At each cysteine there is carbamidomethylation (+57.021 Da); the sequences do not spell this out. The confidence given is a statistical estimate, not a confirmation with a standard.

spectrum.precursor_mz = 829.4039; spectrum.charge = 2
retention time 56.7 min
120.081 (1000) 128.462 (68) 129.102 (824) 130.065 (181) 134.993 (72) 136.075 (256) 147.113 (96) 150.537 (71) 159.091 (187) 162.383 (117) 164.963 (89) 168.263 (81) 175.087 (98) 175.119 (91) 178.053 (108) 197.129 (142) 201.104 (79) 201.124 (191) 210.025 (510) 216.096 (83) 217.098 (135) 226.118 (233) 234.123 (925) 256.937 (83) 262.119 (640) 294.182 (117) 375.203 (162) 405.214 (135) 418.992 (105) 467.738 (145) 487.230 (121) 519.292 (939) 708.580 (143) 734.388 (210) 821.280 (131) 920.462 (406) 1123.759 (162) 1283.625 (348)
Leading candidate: NFIDTFWTNPQFK
Probability correct: 0.99
Mods: none
Calculated monoisotopic mass: 1656.7936 Da
Mass error: -0.2 ppm
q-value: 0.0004
Residues whose order the peaks leave open: N1-F2, D4-F6, T8-N9, P10-Q11
Ion assignments:
* 120.081 = F immonium
* 129.102 = y1-H2O
* 147.113 = y1
* 159.091 = W immonium
* 216.096 = internal TN
* 226.118 = internal PQ
* 234.123 = a2
* 262.119 = b2
* 294.182 = y2
* 375.203 = b3
* 405.214 = y3-NH3
* 487.230 = internal NPQF
* 519.292 = y4
* 734.388 = y6
* 920.462 = y7

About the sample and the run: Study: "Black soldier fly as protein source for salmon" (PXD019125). The sample was taken from Salmo salar. Skin mucus soluble protein (20 µg in PBS, pH 8 with ammonium bicarbonate) digested with trypsin overnight; nanoLC (Ultimate 3000) coupled to Q Exactive LC-MS/MS; MaxQuant label-free (MaxLFQ) quantification against salmon proteome. Experimental condition: material: skin mucus; time: 7 weeks of feeding. Proteolysis was carried out with trypsin. Acquisition details: instrument Q Exactive, fragmentation HCD.